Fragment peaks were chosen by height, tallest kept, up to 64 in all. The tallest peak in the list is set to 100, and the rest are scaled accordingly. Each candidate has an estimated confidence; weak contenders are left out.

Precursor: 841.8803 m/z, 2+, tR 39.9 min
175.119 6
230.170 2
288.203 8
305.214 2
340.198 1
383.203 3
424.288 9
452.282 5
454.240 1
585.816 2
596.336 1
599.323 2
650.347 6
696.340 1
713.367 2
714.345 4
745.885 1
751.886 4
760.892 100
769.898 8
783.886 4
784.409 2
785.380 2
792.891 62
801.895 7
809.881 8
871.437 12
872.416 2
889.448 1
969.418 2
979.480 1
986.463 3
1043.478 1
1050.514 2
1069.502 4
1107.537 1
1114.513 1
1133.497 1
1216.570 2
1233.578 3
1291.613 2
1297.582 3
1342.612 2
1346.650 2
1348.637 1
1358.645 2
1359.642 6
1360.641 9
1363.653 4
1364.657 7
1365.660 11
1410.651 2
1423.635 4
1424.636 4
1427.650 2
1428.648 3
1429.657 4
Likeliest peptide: (+304.21)-FM(+15.99)DSAGGGAGGS(+79.97)LR
Confidence: 0.99
Formula: C60[13C]7H109N18[15N]2O26PS; Theoretical neutral mass: 1681.7456 Da; Bond coverage: 9 of 13; Protein match: TLR4 interactor with leucine rich repeats (TRIL, Q7L0X0); Position in protein: 787-800; Protein's organism: Homo sapiens
Peak assignments:
parent-H3PO4(2+) 792.891
y11-H3PO4 871.437
a1 424.288
parent-CH4SO(2+) 809.881
y2 288.203
y1 175.119
b3-CH4SO 650.347
b1 452.282
b3 714.345
b12-H3PO4 1297.582
b7 986.463
b9-CH4SO 1050.514
y10-H3PO4 784.409
b5 872.416
b13-H3PO4 1410.651
y11 969.418
tag ion 305.214
y9-H3PO4 713.367
b2 599.323
b8 1043.478
b9 1114.513
b10-CH4SO 1107.537
y13-H3PO4 1133.497
b8-CH4SO 979.480
b3-H2O 696.340

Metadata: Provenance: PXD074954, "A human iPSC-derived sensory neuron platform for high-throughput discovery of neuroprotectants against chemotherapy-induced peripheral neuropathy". Sample source (organism): Homo sapiens. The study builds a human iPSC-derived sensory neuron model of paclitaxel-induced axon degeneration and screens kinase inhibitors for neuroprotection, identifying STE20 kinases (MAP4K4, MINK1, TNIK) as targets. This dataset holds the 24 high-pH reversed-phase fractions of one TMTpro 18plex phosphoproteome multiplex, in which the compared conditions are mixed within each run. Recorded for this sample: run type: fraction series; extract: Fe-NTA phosphopeptide enrichment; fraction: 22. The peptides come from proteins digested with trypsin. Instrument and fragmentation method: Orbitrap Ascend, HCD.